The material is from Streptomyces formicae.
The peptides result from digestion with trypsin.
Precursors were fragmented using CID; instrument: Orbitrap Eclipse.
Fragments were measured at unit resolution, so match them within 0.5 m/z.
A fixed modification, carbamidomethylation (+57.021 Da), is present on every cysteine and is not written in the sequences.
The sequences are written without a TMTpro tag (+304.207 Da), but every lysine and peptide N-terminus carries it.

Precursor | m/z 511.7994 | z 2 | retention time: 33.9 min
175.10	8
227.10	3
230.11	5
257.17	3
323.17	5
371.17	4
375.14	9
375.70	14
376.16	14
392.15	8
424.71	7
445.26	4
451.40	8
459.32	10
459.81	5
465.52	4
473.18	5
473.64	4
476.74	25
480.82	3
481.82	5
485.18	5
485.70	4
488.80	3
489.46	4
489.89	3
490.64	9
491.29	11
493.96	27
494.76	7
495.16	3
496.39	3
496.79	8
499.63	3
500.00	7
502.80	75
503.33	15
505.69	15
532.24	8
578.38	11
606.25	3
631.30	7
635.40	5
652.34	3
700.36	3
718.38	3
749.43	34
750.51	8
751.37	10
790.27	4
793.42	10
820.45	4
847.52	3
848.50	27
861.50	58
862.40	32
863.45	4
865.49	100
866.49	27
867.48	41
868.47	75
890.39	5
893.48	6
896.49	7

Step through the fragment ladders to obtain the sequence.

The uncharged mass of the precursor at m/z 511.7994 (2+) is 1021.584 Da.

The y series is read from the C-terminus and starts from water plus a proton (19.018):
y1 175.10: +156.08 = R
y? 445.26: +270.16 = a mass that would fit N + R
y? 532.24: +86.98 = S
y? 631.30: +99.06 = V
Between the last y ion and the whole peptide (MH+): 391.29 = S with the terminal +304.21

The b series goes from the N-terminus, and its starting value is a proton (1.007):
b1 392.15: +391.14 = S with the terminal +304.21
b2 491.29: +99.14 = V
b3 578.38: +87.09 = S
b4 635.40: +57.02 = G
b5 749.43: +114.03 = N
b6 848.50: +99.07 = V
Beyond the last b ion, up to the whole peptide (MH+, less water): 156.08 = R

The peptide assignment is SVSGNVR, for which the calculated mass is 1021.584 Da.

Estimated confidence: high
Peak annotations: 175.10 y(1) +R | 445.26 y(4) +GNV | 532.24 y(5) +S | 631.30 y(6) +V | 392.15 b(1) +S | 491.29 b(2) +V | 578.38 b(3) +S | 635.40 b(4) +G | 749.43 b(5) +N | 848.50 b(6) +V | 257.17 y(2)-NH3 | 371.17 y(3)-NH3 | 502.80 precursor-H2O++ | 750.51 b(5) iso1